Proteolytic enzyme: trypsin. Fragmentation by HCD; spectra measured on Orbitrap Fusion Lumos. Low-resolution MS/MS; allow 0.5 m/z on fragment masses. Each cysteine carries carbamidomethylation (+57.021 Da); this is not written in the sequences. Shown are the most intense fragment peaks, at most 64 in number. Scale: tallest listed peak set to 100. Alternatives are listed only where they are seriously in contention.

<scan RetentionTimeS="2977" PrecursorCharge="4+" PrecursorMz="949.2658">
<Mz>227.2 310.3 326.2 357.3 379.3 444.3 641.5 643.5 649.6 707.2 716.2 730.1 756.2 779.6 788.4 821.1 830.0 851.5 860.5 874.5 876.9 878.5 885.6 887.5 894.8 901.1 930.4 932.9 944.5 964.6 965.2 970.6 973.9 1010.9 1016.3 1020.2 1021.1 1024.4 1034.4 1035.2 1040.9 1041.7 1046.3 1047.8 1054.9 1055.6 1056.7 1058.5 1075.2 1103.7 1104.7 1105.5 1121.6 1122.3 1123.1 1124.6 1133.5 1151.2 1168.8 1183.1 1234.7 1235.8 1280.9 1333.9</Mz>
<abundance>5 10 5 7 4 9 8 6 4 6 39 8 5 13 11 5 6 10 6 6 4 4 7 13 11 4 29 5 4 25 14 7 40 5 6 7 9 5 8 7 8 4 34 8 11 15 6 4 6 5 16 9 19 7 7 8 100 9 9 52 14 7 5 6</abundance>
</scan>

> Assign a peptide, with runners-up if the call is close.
{"LLVISDPRIDHQAVTEASYVGVPVISFVNTESPLK": "99%"}

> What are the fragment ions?
mz,ion
227.2,b2
326.2,b3
357.3,y3
444.3,y4
716.2,y13++
779.6,b14++
788.4,y7
830.0,b15++
887.5,y8
894.8,b16++
964.6,b18-H2O++
973.9,b18++
1054.9,b19++
1104.7,b20++ or b10-H2O
1121.6,y10
1133.5,b21++
1151.2,y32-H2O+++ or y32-NH3+++
1168.8,y22++
1183.1,b22++
1234.7,y11
1235.8,y11 M+1
1280.9,b24++

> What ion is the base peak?
The ion at m/z 1133.5 is b21++, corresponding to the first 21 residues (LLVISDPRIDHQAVTEASYVG), charge 2+.

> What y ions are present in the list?
y3, y4, y7, y8, y10, y11, y13 and y22.

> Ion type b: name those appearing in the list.
b2, b3, b14, b15, b16, b18, b19, b21, b22 and b24.